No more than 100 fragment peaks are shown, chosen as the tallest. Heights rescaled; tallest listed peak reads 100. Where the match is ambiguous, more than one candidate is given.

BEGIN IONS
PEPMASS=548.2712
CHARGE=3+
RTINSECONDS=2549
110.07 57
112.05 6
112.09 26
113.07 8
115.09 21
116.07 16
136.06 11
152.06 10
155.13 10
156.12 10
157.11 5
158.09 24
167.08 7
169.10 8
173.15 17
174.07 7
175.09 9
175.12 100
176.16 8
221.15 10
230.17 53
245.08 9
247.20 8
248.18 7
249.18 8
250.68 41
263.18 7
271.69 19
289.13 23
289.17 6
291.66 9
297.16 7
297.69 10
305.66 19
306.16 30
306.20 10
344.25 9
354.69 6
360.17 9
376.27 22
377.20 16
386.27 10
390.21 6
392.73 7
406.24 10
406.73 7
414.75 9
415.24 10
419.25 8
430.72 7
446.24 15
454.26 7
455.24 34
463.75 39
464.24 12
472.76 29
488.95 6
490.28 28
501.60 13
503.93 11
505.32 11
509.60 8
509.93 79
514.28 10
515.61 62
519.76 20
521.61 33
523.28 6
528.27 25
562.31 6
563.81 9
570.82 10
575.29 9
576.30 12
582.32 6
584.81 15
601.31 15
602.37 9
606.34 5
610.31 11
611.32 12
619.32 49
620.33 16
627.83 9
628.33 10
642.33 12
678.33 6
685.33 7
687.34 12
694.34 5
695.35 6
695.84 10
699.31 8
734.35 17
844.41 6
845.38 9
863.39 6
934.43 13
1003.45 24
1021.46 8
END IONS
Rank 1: (tmt)-RRS(ph)AEDELAMR
Assignment confidence: almost certain
PTMs: a TMT 6/10/11-plex tag on the N-terminus and phosphorylation on S3 | Molecular formula: C60[13C]4H113N21[15N]O24PS | Monoisotopic mass: 1641.7861 Da | Matched intensity: 42% | Organism: Homo sapiens | Observed mass: 1641.792 Da
Ion assignments: imm(R-NH3) (112.09), y1-H2O (157.11), y1-NH3 (158.09), y1 (175.12), intact tag (230.17), b2-NH3^2 (263.18), b2^2 (271.69), y2-NH3 (289.13), y2 (306.16), b3-H3PO4^2 (306.20), y3-NH3 (360.17), y3 (377.20), b1 (386.27), b5-H3PO4^2 (406.24), b6-H3PO4^2 (463.75), y4 (490.28), precursor-H3PO4^3 (515.61), b7-H3PO4^2 (528.27), b8-H3PO4^2 (584.81), y5-H2O (601.31), y5 (619.32), b9-H3PO4^2 (620.33), y6 (734.35), y7-H2O (845.38), y7 (863.39), y8 (934.43), y9-H3PO4 (1003.45)

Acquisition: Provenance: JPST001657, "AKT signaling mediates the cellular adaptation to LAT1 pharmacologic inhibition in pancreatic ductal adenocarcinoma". The sample originates from Homo sapiens. Digested with trypsin. The mass spectrometer used for acquisition was Q Exactive.